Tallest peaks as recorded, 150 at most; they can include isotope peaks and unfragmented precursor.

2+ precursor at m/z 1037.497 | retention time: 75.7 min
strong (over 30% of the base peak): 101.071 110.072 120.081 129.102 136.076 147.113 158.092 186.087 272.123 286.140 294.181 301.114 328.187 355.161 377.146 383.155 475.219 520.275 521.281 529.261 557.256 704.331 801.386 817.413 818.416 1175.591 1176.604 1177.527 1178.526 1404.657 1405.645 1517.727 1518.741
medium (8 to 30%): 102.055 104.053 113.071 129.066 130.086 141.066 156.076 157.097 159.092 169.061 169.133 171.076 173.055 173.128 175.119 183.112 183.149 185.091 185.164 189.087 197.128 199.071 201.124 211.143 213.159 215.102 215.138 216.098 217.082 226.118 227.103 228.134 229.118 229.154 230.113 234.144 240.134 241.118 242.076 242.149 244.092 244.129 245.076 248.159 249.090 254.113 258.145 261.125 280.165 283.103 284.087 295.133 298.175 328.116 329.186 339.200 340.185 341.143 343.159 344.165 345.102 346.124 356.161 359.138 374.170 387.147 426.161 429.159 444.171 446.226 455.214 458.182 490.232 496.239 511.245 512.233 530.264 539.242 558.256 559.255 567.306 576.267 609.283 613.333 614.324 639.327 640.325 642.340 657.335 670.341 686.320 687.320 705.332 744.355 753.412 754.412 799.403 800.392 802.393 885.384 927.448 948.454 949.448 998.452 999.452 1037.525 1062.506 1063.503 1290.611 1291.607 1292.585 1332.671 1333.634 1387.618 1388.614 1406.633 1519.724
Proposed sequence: DGVDGLLNLDNFGSHPEFK
P(correct): 0.99
PTMs: none
Formula: C92H136N24O31
Share of listed intensity explained: 35%
Backbone bonds with an ion: 15 of 18
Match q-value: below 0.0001
Species: Drosophila melanogaster
Order not shown by the fragments: D1-G2, G13-S14, P16-E17
Peak annotations: [(147.113, "y1 +K"), (294.181, "y2 +F"), (520.275, "y4 +PE"), (657.335, "y5 +H"), (801.386, "y7 +GS"), (948.454, "y8 +F"), (1062.506, "y9 +N"), (1177.527, "y10 +D"), (1290.611, "y11 +L"), (1404.657, "y12 +N"), (1517.727, "y13 +L"), (173.055, "b2 +DG"), (272.123, "b3 +V"), (387.147, "b4 +D"), (444.171, "b5 +G"), (557.256, "b6 +L"), (670.341, "b7 +L"), (129.102, "y1-H2O"), (130.086, "y1-NH3"), (639.327, "y5-H2O"), (1387.618, "y12-NH3"), (254.113, "b3-H2O"), (426.161, "b5-H2O"), (539.242, "b6-H2O"), (244.129, "a3"), (529.261, "a6"), (642.340, "a7"), (286.140, "internal DGL"), (343.159, "internal NLD"), (356.161, "internal PEF-H2O"), (374.170, "internal PEF"), (377.146, "internal DNF"), (490.232, "internal LDNF"), (102.055, "imm. E"), (110.072, "imm. H"), (120.081, "imm. F"), (521.281, "y4 13C"), (530.264, "a6 13C"), (640.325, "y5-H2O 13C"), (802.393, "y7 13C"), (1063.503, "y9 13C"), (1178.526, "y10 13C"), (1291.607, "y11 13C"), (1388.614, "y12-NH3 13C"), (1518.741, "y13 13C")]

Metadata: The sample analysed here came from Drosophila melanogaster. Proteolytic enzyme: trypsin. Tandem mass spectra were obtained on Q Exactive by means of HCD fragmentation.